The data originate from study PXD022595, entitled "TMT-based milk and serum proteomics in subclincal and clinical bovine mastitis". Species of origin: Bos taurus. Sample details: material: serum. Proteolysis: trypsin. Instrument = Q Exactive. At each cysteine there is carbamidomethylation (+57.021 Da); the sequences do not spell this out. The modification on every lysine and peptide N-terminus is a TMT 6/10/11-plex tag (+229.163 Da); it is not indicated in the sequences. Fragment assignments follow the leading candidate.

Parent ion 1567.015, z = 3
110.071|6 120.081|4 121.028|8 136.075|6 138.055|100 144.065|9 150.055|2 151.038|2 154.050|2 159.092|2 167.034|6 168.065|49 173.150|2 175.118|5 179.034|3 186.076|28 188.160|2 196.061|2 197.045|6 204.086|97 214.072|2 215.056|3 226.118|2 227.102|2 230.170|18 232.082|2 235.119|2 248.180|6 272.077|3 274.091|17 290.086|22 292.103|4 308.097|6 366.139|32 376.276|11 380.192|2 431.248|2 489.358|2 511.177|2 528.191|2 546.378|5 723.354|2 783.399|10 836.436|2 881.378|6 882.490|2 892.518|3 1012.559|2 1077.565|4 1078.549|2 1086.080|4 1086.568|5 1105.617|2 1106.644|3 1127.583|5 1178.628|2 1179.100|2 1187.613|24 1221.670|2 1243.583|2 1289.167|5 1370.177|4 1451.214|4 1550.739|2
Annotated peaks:
y(1) 376.28
y(2) 489.36
y(3) 546.38
y(6) 892.52
y(8) 1106.64
y(9) 1221.67
b(2) 431.25
b(4) 723.35
b(5) 836.44
HexNAc fragment 138.06
HexNAc fragment 144.07
HexNAc-2H2O 168.07
HexNAc-H2O 186.08
HexNAc 204.09
NeuAc-H2O 274.09
NeuGc-H2O 290.09
NeuAc 292.10
NeuGc 308.10
HexHexNAc 366.14
Hex2HexNAc 528.19
Y0^2 1086.08
Y1^2 1187.61
Y2^2 1289.17
Y3^2 1370.18
Y4^2 1451.21
Y immonium 136.08
whole tag 230.17
Call: SNYELN[+2527.8577]DTLSQMGIK
Est. probability: 0.90
Monoisotopic mass: 4697.9923 Da
Intensity explained: 79%
Bonds covered: 9 of 14
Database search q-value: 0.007
Observed mass: 4698.023 Da
Order taken from the database: S1-N2, Y3-E4, T8-L9, S10-M12